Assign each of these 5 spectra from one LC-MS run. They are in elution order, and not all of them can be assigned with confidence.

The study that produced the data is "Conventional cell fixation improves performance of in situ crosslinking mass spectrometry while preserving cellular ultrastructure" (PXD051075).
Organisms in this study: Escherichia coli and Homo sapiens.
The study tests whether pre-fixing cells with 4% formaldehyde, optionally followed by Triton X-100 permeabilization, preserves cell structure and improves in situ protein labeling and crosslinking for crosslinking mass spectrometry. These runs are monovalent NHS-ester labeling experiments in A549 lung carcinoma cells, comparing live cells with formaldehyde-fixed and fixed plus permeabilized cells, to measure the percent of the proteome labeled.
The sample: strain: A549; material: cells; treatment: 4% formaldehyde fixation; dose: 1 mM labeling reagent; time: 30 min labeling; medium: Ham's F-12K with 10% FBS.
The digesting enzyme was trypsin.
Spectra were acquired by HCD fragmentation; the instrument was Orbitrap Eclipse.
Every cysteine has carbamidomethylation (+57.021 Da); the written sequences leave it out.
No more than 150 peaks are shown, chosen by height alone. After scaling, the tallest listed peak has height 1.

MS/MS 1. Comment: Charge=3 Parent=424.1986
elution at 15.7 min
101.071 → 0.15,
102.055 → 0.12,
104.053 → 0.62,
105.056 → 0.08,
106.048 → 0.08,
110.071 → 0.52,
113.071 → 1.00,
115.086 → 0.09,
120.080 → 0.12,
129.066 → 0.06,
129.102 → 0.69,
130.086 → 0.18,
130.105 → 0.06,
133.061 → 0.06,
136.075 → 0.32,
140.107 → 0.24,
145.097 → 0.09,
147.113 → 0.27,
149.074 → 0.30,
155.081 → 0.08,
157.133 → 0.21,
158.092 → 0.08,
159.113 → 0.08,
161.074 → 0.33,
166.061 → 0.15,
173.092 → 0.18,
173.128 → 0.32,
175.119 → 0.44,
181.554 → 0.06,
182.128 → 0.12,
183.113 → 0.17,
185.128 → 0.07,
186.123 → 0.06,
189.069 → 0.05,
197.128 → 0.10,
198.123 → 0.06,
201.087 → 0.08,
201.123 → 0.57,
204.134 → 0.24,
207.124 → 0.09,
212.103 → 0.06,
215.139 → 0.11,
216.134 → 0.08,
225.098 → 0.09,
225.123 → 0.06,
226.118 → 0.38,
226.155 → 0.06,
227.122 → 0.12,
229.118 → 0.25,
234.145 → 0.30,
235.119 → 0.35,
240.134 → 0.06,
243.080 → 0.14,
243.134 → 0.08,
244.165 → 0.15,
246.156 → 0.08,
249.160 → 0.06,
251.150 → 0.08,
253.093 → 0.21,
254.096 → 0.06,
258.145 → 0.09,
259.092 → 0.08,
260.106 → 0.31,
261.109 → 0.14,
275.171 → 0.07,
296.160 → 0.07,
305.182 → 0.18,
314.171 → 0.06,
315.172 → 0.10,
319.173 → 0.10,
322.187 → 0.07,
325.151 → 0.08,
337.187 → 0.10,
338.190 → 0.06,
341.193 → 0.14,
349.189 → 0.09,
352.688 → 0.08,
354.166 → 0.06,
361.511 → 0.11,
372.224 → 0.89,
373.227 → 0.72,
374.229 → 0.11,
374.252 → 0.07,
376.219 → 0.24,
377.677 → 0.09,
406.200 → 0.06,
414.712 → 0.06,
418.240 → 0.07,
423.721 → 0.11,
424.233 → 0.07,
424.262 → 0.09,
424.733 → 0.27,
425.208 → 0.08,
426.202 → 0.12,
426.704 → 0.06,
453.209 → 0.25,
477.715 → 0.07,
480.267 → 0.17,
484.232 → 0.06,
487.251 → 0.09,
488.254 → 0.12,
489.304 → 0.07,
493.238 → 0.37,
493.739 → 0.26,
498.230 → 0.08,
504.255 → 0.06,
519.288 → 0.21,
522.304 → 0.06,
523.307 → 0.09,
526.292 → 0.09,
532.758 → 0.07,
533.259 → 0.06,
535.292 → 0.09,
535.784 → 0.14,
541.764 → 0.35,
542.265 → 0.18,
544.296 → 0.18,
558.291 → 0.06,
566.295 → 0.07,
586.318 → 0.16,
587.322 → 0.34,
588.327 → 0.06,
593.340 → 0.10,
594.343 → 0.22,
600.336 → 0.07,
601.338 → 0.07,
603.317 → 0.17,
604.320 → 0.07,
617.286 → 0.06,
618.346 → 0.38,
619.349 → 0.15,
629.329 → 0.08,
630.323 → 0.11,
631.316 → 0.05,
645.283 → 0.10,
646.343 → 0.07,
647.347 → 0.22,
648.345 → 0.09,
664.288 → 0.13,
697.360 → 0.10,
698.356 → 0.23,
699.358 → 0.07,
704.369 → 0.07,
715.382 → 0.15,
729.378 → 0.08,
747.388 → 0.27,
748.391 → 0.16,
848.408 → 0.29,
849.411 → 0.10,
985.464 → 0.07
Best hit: GMPHK[Propionyl]CYHGK
ID confidence: moderate, 75%
Not ruled out: anything else, very low, 25%
Explained peaks:
129.102 y1-H2O
104.053 imm(M)
110.071 imm(H)
493.238 y7++
541.764 y8++
161.074 a2
136.075 imm(Y)
848.408 y6
147.113 y1
493.739 y7++ isotope
204.134 y2
542.265 y8++ isotope
130.086 y1-NH3
341.193 y3
664.288 y5
361.511 y8+++
849.411 y6 isotope
105.056 imm(M) isotope
985.464 y7
186.123 y2-H2O
504.255 y4
130.105 y1-H2O isotope
189.069 b2

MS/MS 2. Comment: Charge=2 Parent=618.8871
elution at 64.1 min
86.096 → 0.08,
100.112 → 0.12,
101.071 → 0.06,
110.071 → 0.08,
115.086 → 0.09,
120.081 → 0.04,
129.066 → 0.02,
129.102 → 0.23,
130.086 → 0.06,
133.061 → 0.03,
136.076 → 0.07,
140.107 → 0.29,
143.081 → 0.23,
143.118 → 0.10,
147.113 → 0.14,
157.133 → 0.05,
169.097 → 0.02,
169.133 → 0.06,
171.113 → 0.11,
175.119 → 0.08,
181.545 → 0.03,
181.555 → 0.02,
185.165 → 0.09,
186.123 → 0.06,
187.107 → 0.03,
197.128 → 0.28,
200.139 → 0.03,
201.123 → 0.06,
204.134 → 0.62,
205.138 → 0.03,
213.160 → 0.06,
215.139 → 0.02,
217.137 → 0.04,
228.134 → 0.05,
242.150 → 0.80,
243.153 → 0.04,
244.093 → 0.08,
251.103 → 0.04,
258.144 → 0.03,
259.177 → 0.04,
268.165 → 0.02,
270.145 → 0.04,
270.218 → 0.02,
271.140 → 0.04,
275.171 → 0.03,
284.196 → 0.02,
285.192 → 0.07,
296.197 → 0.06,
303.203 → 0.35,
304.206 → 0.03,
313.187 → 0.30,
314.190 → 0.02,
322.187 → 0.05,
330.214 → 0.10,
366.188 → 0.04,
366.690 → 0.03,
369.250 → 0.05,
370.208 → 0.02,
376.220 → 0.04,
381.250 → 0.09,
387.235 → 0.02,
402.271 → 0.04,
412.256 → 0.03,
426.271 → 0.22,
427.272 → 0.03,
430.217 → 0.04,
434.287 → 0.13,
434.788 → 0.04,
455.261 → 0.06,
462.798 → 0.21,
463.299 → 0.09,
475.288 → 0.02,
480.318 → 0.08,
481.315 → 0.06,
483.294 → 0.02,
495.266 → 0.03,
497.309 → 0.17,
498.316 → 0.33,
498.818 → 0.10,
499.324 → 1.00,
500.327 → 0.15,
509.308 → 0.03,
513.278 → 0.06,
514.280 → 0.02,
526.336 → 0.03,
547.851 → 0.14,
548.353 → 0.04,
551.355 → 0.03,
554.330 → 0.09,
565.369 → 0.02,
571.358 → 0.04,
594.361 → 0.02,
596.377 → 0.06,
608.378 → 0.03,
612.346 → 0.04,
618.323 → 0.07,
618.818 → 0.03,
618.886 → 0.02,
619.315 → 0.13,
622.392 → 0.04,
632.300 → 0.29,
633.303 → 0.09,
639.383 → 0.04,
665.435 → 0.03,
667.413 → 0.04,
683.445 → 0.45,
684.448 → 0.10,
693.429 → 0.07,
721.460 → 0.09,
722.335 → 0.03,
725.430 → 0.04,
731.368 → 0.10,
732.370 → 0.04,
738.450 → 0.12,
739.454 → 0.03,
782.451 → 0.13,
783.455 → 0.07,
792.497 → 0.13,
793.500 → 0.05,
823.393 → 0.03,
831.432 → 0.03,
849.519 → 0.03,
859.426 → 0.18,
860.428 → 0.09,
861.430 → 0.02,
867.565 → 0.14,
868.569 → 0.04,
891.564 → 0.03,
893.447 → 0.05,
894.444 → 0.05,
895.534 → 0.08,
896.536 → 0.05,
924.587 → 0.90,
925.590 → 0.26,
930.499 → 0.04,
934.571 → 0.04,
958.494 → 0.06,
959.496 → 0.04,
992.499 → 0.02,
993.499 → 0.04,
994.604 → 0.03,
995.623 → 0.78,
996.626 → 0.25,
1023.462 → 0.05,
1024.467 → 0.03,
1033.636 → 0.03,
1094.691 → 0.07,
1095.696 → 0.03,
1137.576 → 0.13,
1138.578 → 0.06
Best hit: AAVAGK[Propionyl]K[Propionyl]PVVGK
ID confidence: high, 90%
Explained peaks:
499.324 y5
924.587 y8
242.150 b3
995.623 y9
204.134 y2
683.445 y6
303.203 y3
498.316 y9++
313.187 b4
197.128 internal PV
925.590 y8 isotope
996.626 y9 isotope
143.081 b2
129.102 y1-H2O
426.271 internal GK[Propionyl]K[Propionyl]
462.798 y8++
497.309 internal AGK[Propionyl]K[Propionyl]
500.327 y5 isotope
147.113 y1
547.851 y10++
867.565 y7
434.287 y7++
738.450 b7
171.113 internal AV
684.448 y6 isotope
143.118 internal AV-CO
498.818 y9++ isotope
115.086 a2
381.250 internal K[Propionyl]PV
554.330 b6
463.299 y8++ isotope
480.318 internal K[Propionyl]PVV
285.192 y3-H2O
1094.691 y10
186.123 y2-H2O
169.133 internal PV-CO
296.197 internal PVV
130.086 y1-NH3
101.071 internal AG-CO
228.134 internal VAG
369.250 internal K[Propionyl]K[Propionyl]
868.569 y7 isotope
548.353 y10++ isotope
402.271 y4
434.788 y7++ isotope
934.571 b9
243.153 b3 isotope
1033.636 b10
187.107 y2-NH3
739.454 b7 isotope
1095.696 y10 isotope
526.336 a6
412.256 internal VAGK[Propionyl]
427.272 internal GK[Propionyl]K[Propionyl] isotope
304.206 y3 isotope
205.138 y2 isotope
370.208 b5
129.066 internal AG
565.369 internal K[Propionyl]K[Propionyl]PV
618.886 precursor++
314.190 b4 isotope

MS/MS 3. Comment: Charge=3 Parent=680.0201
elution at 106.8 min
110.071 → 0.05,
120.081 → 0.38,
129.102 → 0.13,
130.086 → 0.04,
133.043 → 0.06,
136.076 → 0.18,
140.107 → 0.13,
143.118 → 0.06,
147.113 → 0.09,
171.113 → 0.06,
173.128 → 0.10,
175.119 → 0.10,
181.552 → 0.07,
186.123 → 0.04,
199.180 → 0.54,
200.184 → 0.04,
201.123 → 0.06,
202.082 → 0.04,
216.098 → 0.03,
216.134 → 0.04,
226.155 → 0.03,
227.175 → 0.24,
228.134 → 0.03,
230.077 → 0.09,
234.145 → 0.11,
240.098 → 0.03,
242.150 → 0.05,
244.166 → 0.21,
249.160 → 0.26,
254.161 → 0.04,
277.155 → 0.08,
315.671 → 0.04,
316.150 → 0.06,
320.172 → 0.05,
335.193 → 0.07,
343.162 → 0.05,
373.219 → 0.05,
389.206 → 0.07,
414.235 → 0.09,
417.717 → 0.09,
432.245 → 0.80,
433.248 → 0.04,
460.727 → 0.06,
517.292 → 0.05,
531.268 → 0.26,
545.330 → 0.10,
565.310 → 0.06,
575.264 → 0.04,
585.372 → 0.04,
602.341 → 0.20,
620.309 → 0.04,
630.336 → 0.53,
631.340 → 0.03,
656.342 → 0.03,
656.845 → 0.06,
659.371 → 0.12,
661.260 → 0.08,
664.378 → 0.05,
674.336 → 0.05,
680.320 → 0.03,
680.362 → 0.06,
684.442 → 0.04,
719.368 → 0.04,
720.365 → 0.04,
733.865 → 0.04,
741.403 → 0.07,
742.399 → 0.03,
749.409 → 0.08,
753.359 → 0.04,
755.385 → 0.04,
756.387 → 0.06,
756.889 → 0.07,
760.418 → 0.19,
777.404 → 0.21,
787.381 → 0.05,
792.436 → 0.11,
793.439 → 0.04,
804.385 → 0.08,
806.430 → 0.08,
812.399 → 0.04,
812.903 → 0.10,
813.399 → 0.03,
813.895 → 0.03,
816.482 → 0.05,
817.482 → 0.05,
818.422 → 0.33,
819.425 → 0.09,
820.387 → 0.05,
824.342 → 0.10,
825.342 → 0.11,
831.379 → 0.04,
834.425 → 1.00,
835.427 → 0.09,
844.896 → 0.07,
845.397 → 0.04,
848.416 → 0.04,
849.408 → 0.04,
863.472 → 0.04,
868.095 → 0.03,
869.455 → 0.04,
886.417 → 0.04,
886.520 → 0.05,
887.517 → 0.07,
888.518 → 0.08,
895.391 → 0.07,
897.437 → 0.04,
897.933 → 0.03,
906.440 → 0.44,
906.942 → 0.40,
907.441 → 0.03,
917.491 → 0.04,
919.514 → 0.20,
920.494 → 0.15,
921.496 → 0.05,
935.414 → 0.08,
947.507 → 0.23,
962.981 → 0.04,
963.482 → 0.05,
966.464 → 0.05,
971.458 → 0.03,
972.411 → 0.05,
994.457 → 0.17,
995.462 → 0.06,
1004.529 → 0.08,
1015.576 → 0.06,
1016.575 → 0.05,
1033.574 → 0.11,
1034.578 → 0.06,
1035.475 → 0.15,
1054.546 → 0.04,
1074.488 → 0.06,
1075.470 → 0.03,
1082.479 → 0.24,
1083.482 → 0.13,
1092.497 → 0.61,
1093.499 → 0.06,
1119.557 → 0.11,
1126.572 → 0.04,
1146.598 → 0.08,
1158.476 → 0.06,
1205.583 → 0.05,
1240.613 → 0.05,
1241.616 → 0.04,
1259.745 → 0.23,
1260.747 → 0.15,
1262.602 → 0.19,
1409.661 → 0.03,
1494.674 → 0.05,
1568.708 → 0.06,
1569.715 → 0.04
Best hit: LIGNESK[Propionyl]GEHVPGFCLPK
ID confidence: low, 40%
Not ruled out: anything else, low, 60%
Explained peaks:
199.180 a2
906.440 y16++
906.942 y16++ isotope
120.081 imm(F)
818.422 y7
227.175 b2
244.166 y2
129.102 y1-H2O
147.113 y1
819.425 y7 isotope
756.889 y13++ isotope
133.043 imm(C(cam))
756.387 y13++
1240.613 y11
963.482 y17++ isotope
110.071 imm(H)
1241.616 y11 isotope
962.981 y17++
130.086 y1-NH3
200.184 a2 isotope
1054.546 y9
917.491 y8
897.437 y16-H2O++
812.399 y14-NH3++
897.933 y16-H2O++ isotope
226.155 y2-H2O
907.441 y16++ 2nd isotope

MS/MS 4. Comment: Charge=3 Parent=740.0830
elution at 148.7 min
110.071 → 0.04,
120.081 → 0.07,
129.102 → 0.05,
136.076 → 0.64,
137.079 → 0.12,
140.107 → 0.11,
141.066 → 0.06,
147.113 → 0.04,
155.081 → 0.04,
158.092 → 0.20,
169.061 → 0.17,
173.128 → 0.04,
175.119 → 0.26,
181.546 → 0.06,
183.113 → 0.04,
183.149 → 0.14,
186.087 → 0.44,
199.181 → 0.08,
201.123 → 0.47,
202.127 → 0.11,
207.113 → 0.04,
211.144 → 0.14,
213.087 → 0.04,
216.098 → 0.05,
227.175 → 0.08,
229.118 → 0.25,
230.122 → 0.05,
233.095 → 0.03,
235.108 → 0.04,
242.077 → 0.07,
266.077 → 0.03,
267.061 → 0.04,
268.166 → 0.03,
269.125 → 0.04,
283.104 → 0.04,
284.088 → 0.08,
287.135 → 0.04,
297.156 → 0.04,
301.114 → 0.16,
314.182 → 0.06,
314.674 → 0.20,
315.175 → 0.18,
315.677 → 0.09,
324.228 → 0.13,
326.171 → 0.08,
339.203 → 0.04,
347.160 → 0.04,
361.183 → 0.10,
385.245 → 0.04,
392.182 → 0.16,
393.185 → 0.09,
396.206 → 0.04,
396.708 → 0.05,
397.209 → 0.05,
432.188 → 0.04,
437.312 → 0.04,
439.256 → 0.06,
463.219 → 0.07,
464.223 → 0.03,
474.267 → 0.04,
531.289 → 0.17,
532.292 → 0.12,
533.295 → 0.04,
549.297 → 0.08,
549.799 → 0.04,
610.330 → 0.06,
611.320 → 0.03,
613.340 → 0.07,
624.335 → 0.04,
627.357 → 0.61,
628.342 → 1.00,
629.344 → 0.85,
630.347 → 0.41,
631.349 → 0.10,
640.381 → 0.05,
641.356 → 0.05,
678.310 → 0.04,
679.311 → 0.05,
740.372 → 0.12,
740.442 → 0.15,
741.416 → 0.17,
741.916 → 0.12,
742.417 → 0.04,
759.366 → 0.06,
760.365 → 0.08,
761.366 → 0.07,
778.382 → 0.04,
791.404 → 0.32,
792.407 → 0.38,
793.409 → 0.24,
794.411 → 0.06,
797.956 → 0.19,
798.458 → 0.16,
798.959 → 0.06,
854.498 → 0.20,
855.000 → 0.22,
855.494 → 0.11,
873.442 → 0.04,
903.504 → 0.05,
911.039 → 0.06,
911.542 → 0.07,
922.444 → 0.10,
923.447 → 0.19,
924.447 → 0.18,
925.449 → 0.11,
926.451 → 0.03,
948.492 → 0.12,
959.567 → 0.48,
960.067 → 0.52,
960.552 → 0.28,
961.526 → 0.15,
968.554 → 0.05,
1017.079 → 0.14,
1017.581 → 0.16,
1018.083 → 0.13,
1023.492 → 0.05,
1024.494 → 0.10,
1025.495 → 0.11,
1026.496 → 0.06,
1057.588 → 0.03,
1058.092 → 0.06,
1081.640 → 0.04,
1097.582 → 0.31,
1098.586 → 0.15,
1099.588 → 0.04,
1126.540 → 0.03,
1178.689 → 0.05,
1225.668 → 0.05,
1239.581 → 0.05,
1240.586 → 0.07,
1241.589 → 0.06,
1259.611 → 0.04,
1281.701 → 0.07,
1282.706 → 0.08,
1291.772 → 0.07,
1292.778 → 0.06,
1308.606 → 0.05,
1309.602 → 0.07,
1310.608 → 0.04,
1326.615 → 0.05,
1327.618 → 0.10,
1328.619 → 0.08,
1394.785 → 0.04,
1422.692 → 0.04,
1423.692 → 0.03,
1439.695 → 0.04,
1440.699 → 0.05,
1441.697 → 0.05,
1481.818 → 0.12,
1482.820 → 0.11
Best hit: NADPILISLK[Propionyl]HGYIPGK[Propionyl]NR
ID confidence: high, 90%
Explained peaks:
136.076 imm(Y)
627.357 y5
960.067 y16++ isotope
959.567 y16++
186.087 b2
1097.582 y9
175.119 y1
855.000 y14++ isotope
158.092 a2
854.498 y14++
797.956 y13++
169.061 b2-NH3
1017.581 y17++ isotope
798.458 y13++ isotope
301.114 b3
1098.586 y9 isotope
1017.079 y17++
324.228 internal PIL
1018.083 y17++ 2nd isotope
1481.818 y12
137.079 imm(Y) isotope
855.494 y14++ 2nd isotope
1482.820 y12 isotope
1282.706 y10 isotope
284.088 b3-NH3
549.297 y9++
326.171 internal DPI
1281.701 y10
911.542 y15++ isotope
911.039 y15++
610.330 y5-NH3
798.959 y13++ 2nd isotope
439.256 internal DPIL
314.182 y5++
641.356 y10++
397.209 internal ADPI
903.504 y7
339.203 internal PGK[Propionyl]
1394.785 y11
624.335 b6
437.312 internal PILI
549.799 y9++ isotope
1099.588 y9 2nd isotope
385.245 internal SLK[Propionyl]
110.071 imm(H)
283.104 b3-H2O
268.166 internal IPG

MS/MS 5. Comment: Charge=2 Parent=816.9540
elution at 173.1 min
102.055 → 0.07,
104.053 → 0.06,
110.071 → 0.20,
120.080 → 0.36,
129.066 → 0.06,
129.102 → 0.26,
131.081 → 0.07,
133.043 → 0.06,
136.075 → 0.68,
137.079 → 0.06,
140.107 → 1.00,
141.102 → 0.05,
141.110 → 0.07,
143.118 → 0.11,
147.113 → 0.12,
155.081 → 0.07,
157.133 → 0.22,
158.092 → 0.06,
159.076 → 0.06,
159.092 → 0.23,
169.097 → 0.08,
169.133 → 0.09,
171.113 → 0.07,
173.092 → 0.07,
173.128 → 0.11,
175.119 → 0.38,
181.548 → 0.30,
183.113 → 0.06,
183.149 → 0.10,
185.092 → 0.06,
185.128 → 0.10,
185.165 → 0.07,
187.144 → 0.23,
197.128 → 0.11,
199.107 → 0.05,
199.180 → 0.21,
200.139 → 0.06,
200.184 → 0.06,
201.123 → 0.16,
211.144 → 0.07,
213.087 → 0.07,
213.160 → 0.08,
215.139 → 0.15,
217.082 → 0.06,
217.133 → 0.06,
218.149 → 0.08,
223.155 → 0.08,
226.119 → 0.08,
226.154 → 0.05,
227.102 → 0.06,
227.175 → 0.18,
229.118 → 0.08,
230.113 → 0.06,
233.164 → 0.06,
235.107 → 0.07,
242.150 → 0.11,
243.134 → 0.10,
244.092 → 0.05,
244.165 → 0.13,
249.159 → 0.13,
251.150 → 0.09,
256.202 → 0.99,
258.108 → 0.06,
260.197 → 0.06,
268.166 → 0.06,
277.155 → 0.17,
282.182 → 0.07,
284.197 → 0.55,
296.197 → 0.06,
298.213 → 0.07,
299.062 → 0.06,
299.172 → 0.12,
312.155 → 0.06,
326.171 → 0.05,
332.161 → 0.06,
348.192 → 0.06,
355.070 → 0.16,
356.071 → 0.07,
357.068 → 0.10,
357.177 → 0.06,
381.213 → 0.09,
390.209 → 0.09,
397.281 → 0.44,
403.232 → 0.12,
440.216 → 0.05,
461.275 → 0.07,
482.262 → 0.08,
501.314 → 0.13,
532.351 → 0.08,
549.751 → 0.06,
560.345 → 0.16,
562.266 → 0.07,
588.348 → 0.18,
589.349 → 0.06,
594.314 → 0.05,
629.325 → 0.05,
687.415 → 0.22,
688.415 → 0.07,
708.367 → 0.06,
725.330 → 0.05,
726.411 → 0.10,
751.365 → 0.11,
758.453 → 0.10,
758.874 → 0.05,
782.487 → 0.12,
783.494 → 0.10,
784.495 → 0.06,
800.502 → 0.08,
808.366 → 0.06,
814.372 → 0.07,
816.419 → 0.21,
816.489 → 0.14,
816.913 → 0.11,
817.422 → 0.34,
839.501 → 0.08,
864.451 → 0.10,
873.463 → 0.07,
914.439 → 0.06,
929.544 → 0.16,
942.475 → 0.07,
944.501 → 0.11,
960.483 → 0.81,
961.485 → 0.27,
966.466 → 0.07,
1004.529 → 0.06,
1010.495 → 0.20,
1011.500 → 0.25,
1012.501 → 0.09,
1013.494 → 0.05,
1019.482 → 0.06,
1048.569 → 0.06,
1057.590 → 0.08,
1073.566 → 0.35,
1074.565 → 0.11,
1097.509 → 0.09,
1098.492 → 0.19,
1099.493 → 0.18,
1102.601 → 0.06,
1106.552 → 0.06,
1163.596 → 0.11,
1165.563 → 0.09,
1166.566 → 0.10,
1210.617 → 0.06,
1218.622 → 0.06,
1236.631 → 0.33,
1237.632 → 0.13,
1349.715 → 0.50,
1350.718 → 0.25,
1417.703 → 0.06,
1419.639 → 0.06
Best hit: K[Propionyl]VLYLPSFFTYAK
ID confidence: high, 90%
Explained peaks:
256.202 a2
960.483 y8
136.075 imm(Y)
284.197 b2
1349.715 y11
397.281 b3
120.080 imm(F)
1073.566 y9
1236.631 y10
961.485 y8 isotope
129.102 y1-H2O
1350.718 y11 isotope
157.133 a1
560.345 b4
201.123 y2-NH3
1237.632 y10 isotope
147.113 y1
1074.565 y9 isotope
381.213 y3
482.262 y4
839.501 b7-H2O
218.149 y2
532.351 a4
942.475 y8-H2O
332.161 internal PSF
200.139 y2-H2O
1218.622 y10-H2O
137.079 imm(Y) isotope
629.325 y5